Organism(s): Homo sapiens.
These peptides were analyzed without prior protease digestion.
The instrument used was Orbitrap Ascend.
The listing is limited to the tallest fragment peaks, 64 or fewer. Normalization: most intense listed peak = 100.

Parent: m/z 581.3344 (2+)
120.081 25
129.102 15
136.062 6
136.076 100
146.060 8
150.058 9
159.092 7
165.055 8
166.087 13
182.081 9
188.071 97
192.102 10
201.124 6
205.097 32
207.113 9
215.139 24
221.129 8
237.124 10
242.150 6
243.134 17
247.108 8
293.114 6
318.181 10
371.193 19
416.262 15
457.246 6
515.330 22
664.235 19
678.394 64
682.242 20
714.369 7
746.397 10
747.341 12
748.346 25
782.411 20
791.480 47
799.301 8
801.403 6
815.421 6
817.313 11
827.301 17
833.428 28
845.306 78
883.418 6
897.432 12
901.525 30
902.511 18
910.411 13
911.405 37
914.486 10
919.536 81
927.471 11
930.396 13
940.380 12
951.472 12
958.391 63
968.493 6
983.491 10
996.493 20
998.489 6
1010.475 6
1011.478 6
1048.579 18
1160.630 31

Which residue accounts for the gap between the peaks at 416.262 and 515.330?
The step is 99.068; valine (V) has residue mass 99.068 and matches it.

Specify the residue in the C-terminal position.
Leucine or isoleucine, i.e. L/I.

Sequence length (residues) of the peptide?
9 residues in total.

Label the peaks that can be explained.
imm Y at 136.076; a2+ at 215.139; y2-H2O+ at 242.150; b2+ at 243.134; b3+ at 371.193; y3+ at 416.262; y4+ at 515.330; y5+ at 678.394; y6+ at 791.480; b7+ at 902.511; y7+ at 919.536; y8+ at 1048.579

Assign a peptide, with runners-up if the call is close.
IEQLYVRQL (confidence 0.99)